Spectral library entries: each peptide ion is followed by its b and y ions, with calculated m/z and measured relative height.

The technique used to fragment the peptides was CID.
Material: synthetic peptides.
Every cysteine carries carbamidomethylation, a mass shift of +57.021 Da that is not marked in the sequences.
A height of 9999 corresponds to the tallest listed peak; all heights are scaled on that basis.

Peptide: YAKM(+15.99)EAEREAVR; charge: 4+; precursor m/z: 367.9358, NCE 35
moz = 173.116, I = 24, ion = y3²⁺
moz = 175.119, I = 65, ion = y1
moz = 182.105, I = 8, ion = b3²⁺
moz = 210.794, I = 10, ion = y5³⁺
moz = 235.108, I = 350, ion = b2
moz = 237.637, I = 118, ion = y4²⁺
moz = 255.623, I = 137, ion = b4²⁺
moz = 274.187, I = 70, ion = y2
moz = 277.487, I = 62, ion = y7³⁺
moz = 315.688, I = 365, ion = y5²⁺
moz = 320.144, I = 177, ion = b5²⁺
moz = 320.502, I = 177, ion = y8³⁺
moz = 332.492, I = 97, ion = b8³⁺
moz = 345.224, I = 162, ion = y3
moz = 355.663, I = 948, ion = b6²⁺
moz = 363.203, I = 1, ion = b3
moz = 369.513, I = 1, ion = y9³⁺
moz = 375.506, I = 13, ion = b9³⁺
moz = 380.209, I = 1337, ion = y6²⁺
moz = 399.185, I = 26, ion = b10³⁺
moz = 412.212, I = 4655, ion = y10³⁺
moz = 415.728, I = 1092, ion = y7²⁺
moz = 420.184, I = 24, ion = b7²⁺
moz = 432.208, I = 27, ion = b11³⁺
moz = 435.891, I = 9999, ion = y11³⁺
moz = 474.267, I = 171, ion = y4
moz = 480.249, I = 707, ion = y8²⁺
moz = 498.234, I = 18, ion = b8²⁺
moz = 510.238, I = 24, ion = b4
moz = 553.767, I = 666, ion = y9²⁺
moz = 562.756, I = 8, ion = b9²⁺
moz = 598.274, I = 7, ion = b10²⁺
moz = 630.368, I = 28, ion = y5
moz = 639.281, I = 43, ion = b5
moz = 647.808, I = 3, ion = b11²⁺
moz = 710.318, I = 1, ion = b6
moz = 759.411, I = 1, ion = y6
moz = 839.360, I = 1, ion = b7

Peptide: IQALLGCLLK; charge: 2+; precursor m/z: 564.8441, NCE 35
moz = 242.150, I = 2859, ion = b2
moz = 260.197, I = 382, ion = y2
moz = 295.670, I = 79, ion = y5²⁺
moz = 313.187, I = 2158, ion = b3
moz = 352.212, I = 25, ion = y6²⁺
moz = 373.281, I = 250, ion = y3
moz = 426.271, I = 1924, ion = b4
moz = 444.273, I = 105, ion = y8²⁺
moz = 508.302, I = 1020, ion = y9²⁺
moz = 533.312, I = 888, ion = y4
moz = 539.355, I = 2636, ion = b5
moz = 590.333, I = 5952, ion = y5
moz = 596.377, I = 370, ion = b6
moz = 703.417, I = 4187, ion = y6
moz = 756.407, I = 241, ion = b7
moz = 816.501, I = 2656, ion = y7
moz = 869.491, I = 704, ion = b8
moz = 887.538, I = 9999, ion = y8
moz = 982.575, I = 2209, ion = b9
moz = 1015.597, I = 167, ion = y9

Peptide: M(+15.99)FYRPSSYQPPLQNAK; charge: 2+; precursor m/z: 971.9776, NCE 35
moz = 295.111, I = 70, ion = b2
moz = 332.193, I = 174, ion = y3
moz = 448.253, I = 82, ion = y8²⁺
moz = 458.174, I = 312, ion = b3
moz = 460.251, I = 523, ion = y4
moz = 573.301, I = 195, ion = y10²⁺
moz = 573.336, I = 195, ion = y5
moz = 614.276, I = 850, ion = b4
moz = 670.388, I = 662, ion = y6
moz = 685.814, I = 465, ion = b11²⁺
moz = 711.328, I = 196, ion = b5
moz = 742.356, I = 374, ion = b12²⁺
moz = 743.394, I = 482, ion = y13²⁺
moz = 767.441, I = 9999, ion = y7
moz = 798.360, I = 367, ion = b6
moz = 806.385, I = 119, ion = b13²⁺
moz = 824.926, I = 420, ion = y14²⁺
moz = 885.392, I = 206, ion = b7
moz = 895.500, I = 216, ion = y8
moz = 898.925, I = 1194, ion = b15²⁺
moz = 1048.456, I = 853, ion = b8
moz = 1058.563, I = 71, ion = y9
moz = 1145.595, I = 280, ion = y10
moz = 1176.514, I = 8935, ion = b9
moz = 1273.567, I = 302, ion = b10
moz = 1329.680, I = 1839, ion = y12
moz = 1483.704, I = 710, ion = b12
moz = 1485.781, I = 190, ion = y13
moz = 1611.762, I = 899, ion = b13
moz = 1725.805, I = 135, ion = b14
moz = 1796.842, I = 290, ion = b15

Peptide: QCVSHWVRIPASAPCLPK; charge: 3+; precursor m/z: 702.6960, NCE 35
moz = 244.166, I = 3017, ion = y2
moz = 259.144, I = 106, ion = y4²⁺
moz = 289.096, I = 350, ion = b2
moz = 306.632, I = 61, ion = b5²⁺
moz = 307.670, I = 105, ion = y5²⁺
moz = 343.189, I = 184, ion = y6²⁺
moz = 357.250, I = 328, ion = y3
moz = 388.165, I = 259, ion = b3
moz = 399.671, I = 233, ion = b6²⁺
moz = 422.223, I = 240, ion = y8²⁺
moz = 470.750, I = 2464, ion = y9²⁺
moz = 475.197, I = 346, ion = b4
moz = 517.280, I = 119, ion = y4
moz = 527.256, I = 1048, ion = b8²⁺
moz = 527.292, I = 1048, ion = y10²⁺
moz = 583.798, I = 1229, ion = b9²⁺
moz = 605.342, I = 2976, ion = y11²⁺
moz = 612.256, I = 1180, ion = b5
moz = 614.333, I = 3171, ion = y5
moz = 632.324, I = 627, ion = b10²⁺
moz = 654.876, I = 3859, ion = y12²⁺
moz = 685.370, I = 5117, ion = y6
moz = 711.359, I = 239, ion = b12²⁺
moz = 746.878, I = 701, ion = b13²⁺
moz = 747.916, I = 9999, ion = y13²⁺
moz = 772.402, I = 1533, ion = y7
moz = 795.404, I = 196, ion = b14²⁺
moz = 798.335, I = 190, ion = b6
moz = 816.446, I = 3718, ion = y14²⁺
moz = 843.439, I = 1521, ion = y8
moz = 875.419, I = 946, ion = b15²⁺
moz = 909.496, I = 6811, ion = y16²⁺
moz = 931.961, I = 858, ion = b16²⁺
moz = 940.492, I = 9311, ion = y9
moz = 989.511, I = 617, ion = y17²⁺
moz = 1053.505, I = 973, ion = b8
moz = 1053.576, I = 973, ion = y10
moz = 1166.589, I = 262, ion = b9
moz = 1209.677, I = 11, ion = y11
moz = 1308.746, I = 56, ion = y12
moz = 1589.801, I = 17, ion = b14
moz = 1749.831, I = 28, ion = b15

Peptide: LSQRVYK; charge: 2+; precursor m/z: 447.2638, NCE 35
moz = 147.113, I = 2101, ion = y1
moz = 201.123, I = 1036, ion = b2
moz = 243.145, I = 72, ion = b4²⁺
moz = 283.176, I = 152, ion = y4²⁺
moz = 310.176, I = 2910, ion = y2
moz = 329.182, I = 310, ion = b3
moz = 347.206, I = 1830, ion = y5²⁺
moz = 374.211, I = 673, ion = b6²⁺
moz = 390.722, I = 6298, ion = y6²⁺
moz = 409.245, I = 1015, ion = y3
moz = 485.283, I = 1897, ion = b4
moz = 565.346, I = 1449, ion = y4
moz = 584.352, I = 4829, ion = b5
moz = 693.404, I = 3557, ion = y5
moz = 747.415, I = 9999, ion = b6
moz = 780.436, I = 2394, ion = y6

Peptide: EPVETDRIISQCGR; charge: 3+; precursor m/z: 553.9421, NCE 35
moz = 175.119, I = 99, ion = y1
moz = 227.103, I = 76, ion = b2
moz = 232.140, I = 318, ion = y2
moz = 260.618, I = 182, ion = y4²⁺
moz = 304.134, I = 1115, ion = y5²⁺
moz = 326.171, I = 43, ion = b3
moz = 360.677, I = 907, ion = y6²⁺
moz = 392.171, I = 1413, ion = y3
moz = 414.198, I = 102, ion = b7²⁺
moz = 417.219, I = 103, ion = y7²⁺
moz = 455.214, I = 51, ion = b4
moz = 470.740, I = 100, ion = b8²⁺
moz = 495.269, I = 839, ion = y8²⁺
moz = 520.230, I = 1944, ion = y4
moz = 527.282, I = 241, ion = b9²⁺
moz = 552.783, I = 2, ion = y9²⁺
moz = 556.261, I = 8, ion = b5
moz = 570.798, I = 29, ion = b10²⁺
moz = 603.306, I = 2986, ion = y10²⁺
moz = 607.262, I = 9999, ion = y5
moz = 634.828, I = 117, ion = b11²⁺
moz = 667.828, I = 1885, ion = y11²⁺
moz = 671.288, I = 101, ion = b6
moz = 714.843, I = 93, ion = b12²⁺
moz = 717.362, I = 1053, ion = y12²⁺
moz = 720.346, I = 1671, ion = y6
moz = 743.354, I = 50, ion = b13²⁺
moz = 765.888, I = 75, ion = y13²⁺
moz = 827.389, I = 19, ion = b7
moz = 833.430, I = 131, ion = y7
moz = 940.473, I = 28, ion = b8
moz = 1053.557, I = 11, ion = b9
moz = 1104.558, I = 12, ion = y9

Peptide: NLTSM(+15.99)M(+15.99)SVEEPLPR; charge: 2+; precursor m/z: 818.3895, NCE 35
moz = 272.172, I = 2580, ion = y2
moz = 329.182, I = 335, ion = b3
moz = 385.256, I = 278, ion = y3
moz = 416.214, I = 110, ion = b4
moz = 420.235, I = 193, ion = y7²⁺
moz = 482.309, I = 9999, ion = y4
moz = 537.268, I = 78, ion = y9²⁺
moz = 563.249, I = 385, ion = b5
moz = 610.786, I = 567, ion = y10²⁺
moz = 611.351, I = 5917, ion = y5
moz = 654.302, I = 1568, ion = y11²⁺
moz = 704.826, I = 8798, ion = y12²⁺
moz = 710.285, I = 669, ion = b6
moz = 740.394, I = 6513, ion = y6
moz = 761.368, I = 1625, ion = y13²⁺
moz = 797.317, I = 839, ion = b7
moz = 839.462, I = 1343, ion = y7
moz = 896.385, I = 1415, ion = b8
moz = 926.494, I = 2204, ion = y8
moz = 1025.428, I = 2175, ion = b9
moz = 1073.530, I = 2092, ion = y9
moz = 1154.470, I = 4484, ion = b10
moz = 1220.565, I = 1317, ion = y10
moz = 1251.523, I = 120, ion = b11
moz = 1307.597, I = 3261, ion = y11
moz = 1364.607, I = 2822, ion = b12
moz = 1408.645, I = 1555, ion = y12
moz = 1461.660, I = 193, ion = b13

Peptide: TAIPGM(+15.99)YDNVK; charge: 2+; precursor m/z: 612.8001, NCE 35
moz = 173.092, I = 43, ion = b2
moz = 246.181, I = 11, ion = y2
moz = 286.176, I = 1050, ion = b3
moz = 360.224, I = 62, ion = y3
moz = 383.229, I = 37, ion = b4
moz = 393.179, I = 7, ion = y6²⁺
moz = 440.250, I = 12, ion = b5
moz = 470.216, I = 9999, ion = y8²⁺
moz = 475.251, I = 39, ion = y4
moz = 526.758, I = 3000, ion = y9²⁺
moz = 562.276, I = 28, ion = y10²⁺
moz = 587.286, I = 40, ion = b6
moz = 638.314, I = 67, ion = y5
moz = 750.349, I = 29, ion = b7
moz = 785.350, I = 32, ion = y6
moz = 842.371, I = 180, ion = y7
moz = 865.376, I = 25, ion = b8
moz = 939.424, I = 7211, ion = y8
moz = 979.419, I = 11, ion = b9
moz = 1052.508, I = 132, ion = y9
moz = 1078.487, I = 62, ion = b10
moz = 1123.545, I = 3, ion = y10

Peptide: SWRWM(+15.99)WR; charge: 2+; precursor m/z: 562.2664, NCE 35
moz = 175.119, I = 2751, ion = y1
moz = 274.119, I = 5400, ion = b2
moz = 308.653, I = 249, ion = b4²⁺
moz = 361.198, I = 3159, ion = y2
moz = 382.171, I = 831, ion = b5²⁺
moz = 430.220, I = 7709, ion = b3
moz = 475.211, I = 1654, ion = b6²⁺
moz = 508.234, I = 3969, ion = y3
moz = 518.750, I = 5507, ion = y6²⁺
moz = 616.299, I = 2329, ion = b4
moz = 694.313, I = 9999, ion = y4
moz = 763.334, I = 4987, ion = b5
moz = 850.414, I = 341, ion = y5
moz = 949.414, I = 4257, ion = b6

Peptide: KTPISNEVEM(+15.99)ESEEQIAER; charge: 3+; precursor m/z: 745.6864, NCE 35
moz = 230.150, I = 205, ion = b2
moz = 264.163, I = 43, ion = b5²⁺
moz = 304.162, I = 2759, ion = y2
moz = 308.674, I = 106, ion = y5²⁺
moz = 321.184, I = 10, ion = b6²⁺
moz = 327.203, I = 22, ion = b3
moz = 373.196, I = 57, ion = y6²⁺
moz = 375.199, I = 6078, ion = y3
moz = 435.240, I = 24, ion = b8²⁺
moz = 437.717, I = 30, ion = y7²⁺
moz = 440.287, I = 966, ion = b4
moz = 481.233, I = 318, ion = y8²⁺
moz = 488.283, I = 3454, ion = y4
moz = 527.319, I = 266, ion = b5
moz = 545.754, I = 232, ion = y9²⁺
moz = 573.279, I = 1036, ion = b10²⁺
moz = 616.341, I = 3874, ion = y5
moz = 619.272, I = 1636, ion = y10²⁺
moz = 637.800, I = 3628, ion = b11²⁺
moz = 641.362, I = 412, ion = b6
moz = 681.316, I = 3942, ion = b12²⁺
moz = 683.793, I = 1215, ion = y11²⁺
moz = 770.404, I = 981, ion = b7
moz = 810.359, I = 4165, ion = b14²⁺
moz = 854.870, I = 404, ion = y14²⁺
moz = 869.473, I = 2101, ion = b8
moz = 874.388, I = 7890, ion = b15²⁺
moz = 874.427, I = 7890, ion = y7
moz = 898.386, I = 1612, ion = y15²⁺
moz = 930.930, I = 9999, ion = b16²⁺
moz = 954.928, I = 104, ion = y16²⁺
moz = 961.458, I = 3261, ion = y8
moz = 966.449, I = 7333, ion = b17²⁺
moz = 998.515, I = 1903, ion = b9
moz = 1003.455, I = 2248, ion = y17²⁺
moz = 1030.970, I = 5449, ion = b18²⁺
moz = 1090.501, I = 991, ion = y9
moz = 1145.551, I = 609, ion = b10
moz = 1237.536, I = 248, ion = y10
moz = 1274.593, I = 504, ion = b11
moz = 1361.625, I = 143, ion = b12
moz = 1366.579, I = 198, ion = y11
moz = 1490.668, I = 157, ion = b13
moz = 1619.710, I = 206, ion = b14

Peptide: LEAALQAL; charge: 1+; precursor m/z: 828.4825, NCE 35
moz = 243.134, I = 114, ion = b2
moz = 331.198, I = 820, ion = y3
moz = 385.208, I = 1190, ion = b4
moz = 444.282, I = 752, ion = y4
moz = 498.292, I = 2658, ion = b5
moz = 515.319, I = 655, ion = y5
moz = 586.356, I = 1589, ion = y6
moz = 626.351, I = 7250, ion = b6
moz = 697.388, I = 9999, ion = b7
moz = 715.398, I = 149, ion = y7

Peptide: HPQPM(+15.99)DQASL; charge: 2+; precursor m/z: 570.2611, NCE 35
moz = 219.134, I = 1456, ion = y2
moz = 235.119, I = 496, ion = b2
moz = 290.171, I = 369, ion = y3
moz = 363.178, I = 720, ion = b3
moz = 418.230, I = 142, ion = y4
moz = 425.679, I = 366, ion = b7²⁺
moz = 460.230, I = 46, ion = b4
moz = 461.198, I = 2849, ion = b8²⁺
moz = 504.714, I = 9999, ion = b9²⁺
moz = 533.257, I = 261, ion = y5
moz = 607.266, I = 295, ion = b5
moz = 722.293, I = 355, ion = b6
moz = 777.345, I = 795, ion = y7
moz = 850.351, I = 1022, ion = b7
moz = 905.403, I = 395, ion = y8
moz = 921.388, I = 3393, ion = b8
moz = 1002.456, I = 8, ion = y9
moz = 1008.420, I = 486, ion = b9

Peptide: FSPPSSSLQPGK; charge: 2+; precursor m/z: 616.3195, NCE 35
moz = 204.134, I = 12, ion = y2
moz = 235.108, I = 52, ion = b2
moz = 301.187, I = 293, ion = y3
moz = 315.184, I = 9, ion = y6²⁺
moz = 332.160, I = 7, ion = b3
moz = 429.213, I = 48, ion = b4
moz = 429.246, I = 48, ion = y4
moz = 450.743, I = 21, ion = y9²⁺
moz = 499.269, I = 9999, ion = y10²⁺
moz = 516.245, I = 21, ion = b5
moz = 542.785, I = 165, ion = y11²⁺
moz = 603.277, I = 63, ion = b6
moz = 629.362, I = 46, ion = y6
moz = 690.309, I = 20, ion = b7
moz = 716.394, I = 40, ion = y7
moz = 803.393, I = 63, ion = b8
moz = 803.426, I = 63, ion = y8
moz = 900.479, I = 227, ion = y9
moz = 931.452, I = 364, ion = b9
moz = 997.531, I = 204, ion = y10
moz = 1028.505, I = 6, ion = b10
moz = 1084.563, I = 7, ion = y11
moz = 1085.526, I = 10, ion = b11